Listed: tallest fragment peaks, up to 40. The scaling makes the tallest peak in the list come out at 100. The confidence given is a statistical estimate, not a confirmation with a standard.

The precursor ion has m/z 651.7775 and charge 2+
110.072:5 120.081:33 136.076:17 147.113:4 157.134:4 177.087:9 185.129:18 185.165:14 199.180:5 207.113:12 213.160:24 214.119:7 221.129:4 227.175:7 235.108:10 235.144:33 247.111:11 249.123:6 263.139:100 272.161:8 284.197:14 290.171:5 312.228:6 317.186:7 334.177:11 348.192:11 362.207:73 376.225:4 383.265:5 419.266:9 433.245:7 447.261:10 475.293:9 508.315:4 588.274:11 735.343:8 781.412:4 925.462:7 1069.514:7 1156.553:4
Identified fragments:
ion	m/z
y5	588.274
y6 +F	735.343
imm(H)	110.072
imm(F)	120.081
Candidates, best first:
1. DGGNSHFPDSNR: 0.60
2. something unlisted: 0.40
Observed mass: 1301.540 Da

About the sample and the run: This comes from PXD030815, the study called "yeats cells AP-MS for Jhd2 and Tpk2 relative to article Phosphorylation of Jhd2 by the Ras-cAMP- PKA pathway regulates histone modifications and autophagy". Sampled organism(s): Saccharomyces cerevisiae. Sample conditions: material: affinity-purified protein complexes from cell lysate; medium: YPD rich medium; time: grown to OD600 1.0; extract: anti-FLAG or IgG bead affinity purification, on-bead trypsin digest. Protease: trypsin. Instrument: Q Exactive HF, HCD.